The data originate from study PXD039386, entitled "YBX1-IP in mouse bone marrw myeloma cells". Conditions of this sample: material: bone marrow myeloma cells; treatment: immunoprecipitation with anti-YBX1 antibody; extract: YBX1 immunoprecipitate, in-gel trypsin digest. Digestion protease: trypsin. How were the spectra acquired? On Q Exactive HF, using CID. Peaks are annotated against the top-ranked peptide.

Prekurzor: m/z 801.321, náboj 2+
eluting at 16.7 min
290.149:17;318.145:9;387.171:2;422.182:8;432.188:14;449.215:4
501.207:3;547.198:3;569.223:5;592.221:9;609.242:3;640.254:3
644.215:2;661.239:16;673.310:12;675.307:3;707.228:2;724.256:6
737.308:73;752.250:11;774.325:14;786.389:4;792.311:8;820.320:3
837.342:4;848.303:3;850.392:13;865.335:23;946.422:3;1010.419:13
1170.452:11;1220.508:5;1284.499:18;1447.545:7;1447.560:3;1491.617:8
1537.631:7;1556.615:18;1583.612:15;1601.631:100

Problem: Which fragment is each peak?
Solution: 422.182 (y(3)) | 569.223 (y(4)) | 640.254 (y(5)) | 737.308 (y(6)) | 850.392 (y(7)) | 1010.419 (y(8)) | 1170.452 (y(9)) | 1284.499 (y(10)) | 1447.560 (y(11)) | 318.145 (b(2)) | 432.188 (b(3)) | 592.221 (b(4)) | 752.250 (b(5)) | 865.335 (b(6)) | 673.310 (y(6)-CH4SO) | 786.389 (y(7)-CH4SO) | 946.422 (y(8)-CH4SO) | 848.303 (b(6)-NH3) | 290.149 (a(2)) | 724.256 (a(5)) | 837.342 (a(6)) | 792.311 (p-H2O²⁺) | 1601.631 (p)

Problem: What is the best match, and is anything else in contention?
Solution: (cam)-PYNC(cam)C(cam)LPAM(ox)SC(cam)R
Assignment confidence: 0.85
Close rivals: none of these, probability 0.15

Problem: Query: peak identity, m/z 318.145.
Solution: The ion at m/z 318.145 is b(2), corresponding to the first 2 residues (PY), charge 1+.

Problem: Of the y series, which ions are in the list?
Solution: y3, y4, y5, y6, y7, y8, y9, y10 and y11.